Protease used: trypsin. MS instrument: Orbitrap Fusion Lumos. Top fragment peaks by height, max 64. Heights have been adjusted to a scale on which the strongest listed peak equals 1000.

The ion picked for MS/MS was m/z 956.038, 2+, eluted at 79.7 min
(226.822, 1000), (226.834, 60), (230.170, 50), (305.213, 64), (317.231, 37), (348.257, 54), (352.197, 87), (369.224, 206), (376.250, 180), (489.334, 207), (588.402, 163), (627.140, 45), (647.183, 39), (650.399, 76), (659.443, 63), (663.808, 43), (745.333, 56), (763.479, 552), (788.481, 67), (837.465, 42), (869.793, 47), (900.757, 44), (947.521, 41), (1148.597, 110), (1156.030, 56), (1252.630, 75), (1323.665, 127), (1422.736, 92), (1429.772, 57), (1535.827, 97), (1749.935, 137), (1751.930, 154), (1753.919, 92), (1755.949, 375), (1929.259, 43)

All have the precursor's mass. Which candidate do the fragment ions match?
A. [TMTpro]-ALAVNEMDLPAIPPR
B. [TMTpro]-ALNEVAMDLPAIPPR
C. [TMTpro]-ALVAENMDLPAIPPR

Selected: C, [TMTpro]-ALVAENMDLPAIPPR.

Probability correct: 0.99
Peak identities:
  369.224 y3
  650.399 y6
  763.479 y7
  1252.630 y11
  1323.665 y12
  1422.736 y13
  1535.827 y14
  376.250 b1
  489.334 b2
  588.402 b3
  659.443 b4
  788.481 b5
  1148.597 b8
  1429.772 b11
  352.197 y3-NH3
  348.257 a1
  947.521 p-NH3²⁺
  305.213 tag ion